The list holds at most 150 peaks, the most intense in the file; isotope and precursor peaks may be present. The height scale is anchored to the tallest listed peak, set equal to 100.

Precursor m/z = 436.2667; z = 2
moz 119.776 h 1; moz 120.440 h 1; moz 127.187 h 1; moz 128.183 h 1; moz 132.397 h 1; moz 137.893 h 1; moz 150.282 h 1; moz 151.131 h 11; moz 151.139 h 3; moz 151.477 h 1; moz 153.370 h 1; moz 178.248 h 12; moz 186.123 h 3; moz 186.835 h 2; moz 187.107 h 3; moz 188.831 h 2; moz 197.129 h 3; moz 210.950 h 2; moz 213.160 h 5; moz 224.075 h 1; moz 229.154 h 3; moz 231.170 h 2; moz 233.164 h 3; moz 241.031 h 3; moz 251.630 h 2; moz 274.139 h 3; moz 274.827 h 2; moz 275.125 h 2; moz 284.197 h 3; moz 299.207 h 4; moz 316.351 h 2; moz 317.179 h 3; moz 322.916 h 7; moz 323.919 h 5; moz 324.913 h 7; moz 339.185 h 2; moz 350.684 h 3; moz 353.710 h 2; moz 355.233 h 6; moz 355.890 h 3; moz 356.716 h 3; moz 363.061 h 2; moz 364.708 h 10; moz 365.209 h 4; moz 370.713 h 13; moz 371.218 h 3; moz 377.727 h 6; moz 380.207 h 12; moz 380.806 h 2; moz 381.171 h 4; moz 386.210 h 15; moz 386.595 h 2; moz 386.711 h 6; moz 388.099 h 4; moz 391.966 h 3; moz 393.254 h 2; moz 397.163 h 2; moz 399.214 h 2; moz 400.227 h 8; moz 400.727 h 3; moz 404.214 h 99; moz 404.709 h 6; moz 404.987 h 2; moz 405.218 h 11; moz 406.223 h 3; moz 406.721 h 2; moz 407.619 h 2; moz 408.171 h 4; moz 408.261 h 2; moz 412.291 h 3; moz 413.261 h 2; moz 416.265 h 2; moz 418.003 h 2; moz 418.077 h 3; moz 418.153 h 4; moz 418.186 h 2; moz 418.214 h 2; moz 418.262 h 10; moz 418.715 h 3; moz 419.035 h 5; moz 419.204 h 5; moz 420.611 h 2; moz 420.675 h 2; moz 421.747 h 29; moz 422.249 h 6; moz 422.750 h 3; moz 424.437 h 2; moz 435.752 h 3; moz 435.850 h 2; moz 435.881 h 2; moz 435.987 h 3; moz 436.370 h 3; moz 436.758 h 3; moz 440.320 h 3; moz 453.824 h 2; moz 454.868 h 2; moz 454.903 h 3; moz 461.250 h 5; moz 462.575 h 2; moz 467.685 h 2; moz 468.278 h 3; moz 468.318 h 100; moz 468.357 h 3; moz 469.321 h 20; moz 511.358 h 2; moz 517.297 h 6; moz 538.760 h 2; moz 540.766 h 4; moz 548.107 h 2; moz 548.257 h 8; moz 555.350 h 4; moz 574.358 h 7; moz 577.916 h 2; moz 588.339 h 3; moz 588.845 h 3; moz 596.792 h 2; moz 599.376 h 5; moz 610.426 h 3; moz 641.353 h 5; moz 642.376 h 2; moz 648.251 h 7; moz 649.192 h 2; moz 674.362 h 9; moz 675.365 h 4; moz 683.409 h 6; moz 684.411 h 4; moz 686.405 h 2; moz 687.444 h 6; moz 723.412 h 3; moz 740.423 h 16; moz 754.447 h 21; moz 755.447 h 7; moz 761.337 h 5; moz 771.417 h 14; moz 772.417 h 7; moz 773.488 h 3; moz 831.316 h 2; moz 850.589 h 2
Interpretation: VLAALSQAV, probability 0.99
PTMs: none
Formula: C39H70N10O12
Precursor error: +1.6 ppm
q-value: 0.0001
Protein match: DNA ligase 1 (LIG1, P18858)
Location: 459-467
Protein's organism: Homo sapiens
Measured neutral mass: 870.519 Da
Order taken from the database: V1-L2
Annotated peaks: 468.32 is b5, 404.21 is y4, 754.45 is b8, 469.32 is b5 M+1, 405.22 is y4 M+1, 755.45 is b8 M+1, 517.30 is y5, 355.23 is b4, 683.41 is b7, 213.16 is b2, 555.35 is b6, 684.41 is b7 M+1, 440.32 is a5, 317.18 is y3, 284.20 is b3, 406.22 is y4 M+2, 588.34 is y6

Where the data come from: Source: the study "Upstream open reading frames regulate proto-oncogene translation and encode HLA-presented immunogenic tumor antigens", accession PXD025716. The sample comes from Homo sapiens. The sample: material: CD34-enriched hematopoietic progenitor cells from mobilized blood; clinical group: benign (no hematological malignancy); extract: HLA class I peptides (W6/32 immunoaffinity); method: nano-LC-MS/MS, Orbitrap Fusion Lumos, CID, positive. The experiment did not involve protease digestion of the sample. The fragments were produced by CID.